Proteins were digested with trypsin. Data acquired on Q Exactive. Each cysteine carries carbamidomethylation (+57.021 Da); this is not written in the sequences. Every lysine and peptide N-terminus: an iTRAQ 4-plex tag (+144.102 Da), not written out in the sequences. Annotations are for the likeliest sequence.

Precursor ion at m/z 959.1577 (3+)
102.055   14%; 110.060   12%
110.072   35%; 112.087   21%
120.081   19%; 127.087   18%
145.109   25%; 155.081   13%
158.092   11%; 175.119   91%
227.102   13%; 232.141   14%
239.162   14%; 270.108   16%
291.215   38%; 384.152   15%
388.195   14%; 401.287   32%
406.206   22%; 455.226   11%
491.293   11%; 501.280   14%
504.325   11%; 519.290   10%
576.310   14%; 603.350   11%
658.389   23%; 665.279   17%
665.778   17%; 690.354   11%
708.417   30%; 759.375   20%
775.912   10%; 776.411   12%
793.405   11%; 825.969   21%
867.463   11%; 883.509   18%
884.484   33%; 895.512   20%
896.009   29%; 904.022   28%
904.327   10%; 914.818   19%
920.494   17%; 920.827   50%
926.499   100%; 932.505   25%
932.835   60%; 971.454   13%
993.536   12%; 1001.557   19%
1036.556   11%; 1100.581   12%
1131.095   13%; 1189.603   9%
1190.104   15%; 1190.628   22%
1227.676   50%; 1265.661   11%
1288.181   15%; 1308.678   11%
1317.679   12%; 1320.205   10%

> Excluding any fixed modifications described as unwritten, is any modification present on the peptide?
Yes, the peptide carries phosphorylation on S7.

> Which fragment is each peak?
926.499 precursor-H3PO4 3+, 175.119 y1, 1227.676 y10, 884.484 y7, 401.287 y3, 896.009 y15-NH3 2+ isotope, 904.022 y15 2+, 145.109 intact tag, 658.389 y5, 406.206 b3, 825.969 y14 2+, 112.087 imm(R-NH3), 759.375 b7-H3PO4, 895.512 y15-NH3 2+, 120.081 imm(F), 127.087 int. GP-CO, 576.310 b5, 102.055 imm(E), 501.280 b4-H2O, 388.195 b3-H2O, 232.141 b1, 971.454 b9-H3PO4, 155.081 int. GP, 227.102 int. PE, 776.411 b14-H3PO4 2+ isotope, 158.092 y1-NH3, 690.354 b6, 491.293 a4, 867.463 y7-NH3, 775.912 b14-H3PO4 2+, 519.290 b4

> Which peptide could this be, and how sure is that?
SSSLGNS(ph)PDRGPLRPFVPEQELLR, secure, 99%

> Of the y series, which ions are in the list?
y1, y3, y5, y7, y10, y14 and y15.

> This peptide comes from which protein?
Alpha-tubulin N-acetyltransferase 1 (Atat1, Q8K341), residues 270 to 293.